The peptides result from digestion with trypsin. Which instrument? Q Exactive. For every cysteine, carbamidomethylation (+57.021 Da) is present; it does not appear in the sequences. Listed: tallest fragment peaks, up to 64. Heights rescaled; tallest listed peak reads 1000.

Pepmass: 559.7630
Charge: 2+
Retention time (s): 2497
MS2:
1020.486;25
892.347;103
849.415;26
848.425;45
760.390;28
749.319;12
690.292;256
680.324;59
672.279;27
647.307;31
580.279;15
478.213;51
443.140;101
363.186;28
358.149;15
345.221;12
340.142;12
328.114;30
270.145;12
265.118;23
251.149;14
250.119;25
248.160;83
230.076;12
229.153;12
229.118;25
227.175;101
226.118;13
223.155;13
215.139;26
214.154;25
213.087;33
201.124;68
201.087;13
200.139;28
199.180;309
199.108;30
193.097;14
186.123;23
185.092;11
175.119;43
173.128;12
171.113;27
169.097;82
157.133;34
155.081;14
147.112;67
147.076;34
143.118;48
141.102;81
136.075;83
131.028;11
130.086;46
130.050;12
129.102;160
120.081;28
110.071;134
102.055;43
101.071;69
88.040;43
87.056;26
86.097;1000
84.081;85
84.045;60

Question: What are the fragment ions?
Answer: 86.097 (imm(L/I)), 199.180 (a2), 690.292 (y6), 129.102 (y1-H2O), 892.347 (y8), 443.140 (internal DPDD), 227.175 (b2), 84.081 (imm(K-NH3)), 248.160 (y2), 201.124 (internal LS), 147.112 (y1), 478.213 (y4), 130.086 (y1-NH3), 88.040 (imm(D)), 213.087 (internal DP), 328.114 (internal DPD), 363.186 (y3), 672.279 (y6-H2O), 173.128 (internal LS-CO), 185.092 (internal DP-CO)

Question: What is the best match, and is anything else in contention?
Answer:
1) ILSDPDDDTK - very high

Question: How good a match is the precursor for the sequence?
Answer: Expected m/z 559.7642; deviation -2.2 ppm.

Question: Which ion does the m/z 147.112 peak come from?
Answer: The peak at m/z 147.112 comes from y1, that is, the last residue (K), charge 1+.

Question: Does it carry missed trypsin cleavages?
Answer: None were missed.